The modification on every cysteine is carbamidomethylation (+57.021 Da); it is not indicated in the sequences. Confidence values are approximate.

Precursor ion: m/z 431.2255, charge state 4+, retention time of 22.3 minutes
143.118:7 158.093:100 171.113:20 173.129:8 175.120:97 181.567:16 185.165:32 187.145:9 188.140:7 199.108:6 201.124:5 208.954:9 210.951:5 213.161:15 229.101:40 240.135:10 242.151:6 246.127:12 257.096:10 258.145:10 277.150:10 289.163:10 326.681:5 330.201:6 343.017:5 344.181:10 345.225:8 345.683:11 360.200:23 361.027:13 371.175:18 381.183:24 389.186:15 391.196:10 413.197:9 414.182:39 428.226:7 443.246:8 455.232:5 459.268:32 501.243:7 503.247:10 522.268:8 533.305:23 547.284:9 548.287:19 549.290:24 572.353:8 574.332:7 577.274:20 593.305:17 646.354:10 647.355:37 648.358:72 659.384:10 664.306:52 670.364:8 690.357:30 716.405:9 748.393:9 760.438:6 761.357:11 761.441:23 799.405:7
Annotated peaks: [(175.120, "y1 +R"), (345.225, "y3 +AV"), (533.305, "y5 +TS"), (670.364, "y6 +H"), (799.405, "y7 +E"), (158.093, "y1-NH3"), (326.681, "y6-H2O^2+"), (455.232, "y8-H2O^2+"), (143.118, "a1"), (240.135, "internal-SAV-H2O"), (258.145, "internal-SAV")]
Top hit: K(ac)CLHTLQEHTSAVR - 0.85 / (ac)-KCLHTLQEHTSAVR - 0.05
Elemental formula: C72H120N24O23S; Matched intensity: 25%; Cleavages seen: 5 of 13; From protein: U3 small nucleolar RNA-associated protein 13 (UTP13, Q05946); Residues: 181-194; Protein's organism: Saccharomyces cerevisiae; Observed mass: 1720.873 Da

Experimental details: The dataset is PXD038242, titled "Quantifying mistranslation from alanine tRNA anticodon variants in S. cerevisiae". The biological material was derived from Saccharomyces cerevisiae. Bead-beating lysis, reduction/alkylation, LysC digestion (or Sulfo-NHS acetylation plus trypsin for Lys variants), C18 stage-tip desalting; C18 nanoLC 95-min gradient, Orbitrap Eclipse data-dependent HCD MS/MS. Sample details: material: cells; medium: medium lacking leucine and uracil. Digestion enzyme: trypsin. Acquired on Orbitrap Eclipse with HCD.